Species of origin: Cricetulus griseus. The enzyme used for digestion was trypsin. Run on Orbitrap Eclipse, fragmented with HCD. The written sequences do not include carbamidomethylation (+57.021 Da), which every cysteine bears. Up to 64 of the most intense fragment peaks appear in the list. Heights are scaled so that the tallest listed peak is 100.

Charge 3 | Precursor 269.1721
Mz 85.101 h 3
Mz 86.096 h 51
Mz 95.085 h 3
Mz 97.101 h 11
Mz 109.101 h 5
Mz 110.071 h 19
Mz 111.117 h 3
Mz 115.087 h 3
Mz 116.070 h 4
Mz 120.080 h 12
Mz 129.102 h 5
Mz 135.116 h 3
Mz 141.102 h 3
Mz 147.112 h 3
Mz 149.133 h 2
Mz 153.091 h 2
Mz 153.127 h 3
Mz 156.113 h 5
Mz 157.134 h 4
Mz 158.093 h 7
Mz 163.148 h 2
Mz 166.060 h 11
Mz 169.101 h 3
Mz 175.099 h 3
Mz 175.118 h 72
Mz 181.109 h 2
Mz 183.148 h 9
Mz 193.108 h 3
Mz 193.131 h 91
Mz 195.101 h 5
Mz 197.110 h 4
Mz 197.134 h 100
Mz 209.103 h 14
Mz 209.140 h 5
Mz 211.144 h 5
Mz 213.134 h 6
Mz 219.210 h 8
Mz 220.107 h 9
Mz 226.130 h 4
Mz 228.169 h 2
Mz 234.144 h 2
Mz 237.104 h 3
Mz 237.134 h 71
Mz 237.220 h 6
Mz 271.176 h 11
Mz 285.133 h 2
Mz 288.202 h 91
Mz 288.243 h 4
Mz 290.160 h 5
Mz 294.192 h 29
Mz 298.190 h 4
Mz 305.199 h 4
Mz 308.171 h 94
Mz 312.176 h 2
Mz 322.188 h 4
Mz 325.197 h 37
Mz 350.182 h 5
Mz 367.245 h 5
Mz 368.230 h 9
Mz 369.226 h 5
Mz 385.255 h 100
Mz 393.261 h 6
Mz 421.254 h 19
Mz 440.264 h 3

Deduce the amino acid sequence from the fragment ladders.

The neutral mass of the precursor (m/z 269.1721, 3+) is 804.494 Da.

For the y series, read from the C-terminus and start from water plus a proton (19.018):
y1 175.118: +156.100 = R
y2 288.202: +113.084 = L/I
y3 385.255: +97.053 = P
From the last y ion to the intact peptide (MH+): 420.25 = a gap, not read here

For the b series, read from the N-terminus and start from a proton (1.007):
b2 237.134: +236.127 = a gap that may be H + V (this step gives no order)
b3 308.171: +71.037 = A
b4 421.254: +113.083 = L/I
Mass difference, last b ion to MH+ minus H2O: 366.24 = a gap, not read here

These singly charged ions give only part of the sequence: <236.127>ALPLR. Any L could be I.

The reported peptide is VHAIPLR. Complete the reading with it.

The gap of 236.127 is VH, calculated 236.127.
The whole peptide comes to 804.497 Da, against 804.494 measured.

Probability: 99%
Fragment assignments: y1 (175.118), y2 (288.202), y3 (385.255), y3^2 (193.131), b2 (237.134), b3 (308.171), b4 (421.254), y1-17 (158.093), y2-17 (271.176), y3-18 (367.245), y3-17 (368.230), b3-18 (290.160), a2 (209.140), a4 (393.261), internal-HA-28 (181.109), internal-IP-28 (183.148), internal-HA (209.103), internal-IP (211.144), internal-HAI (322.188), Imm-L/I (86.096), Imm-H (110.071)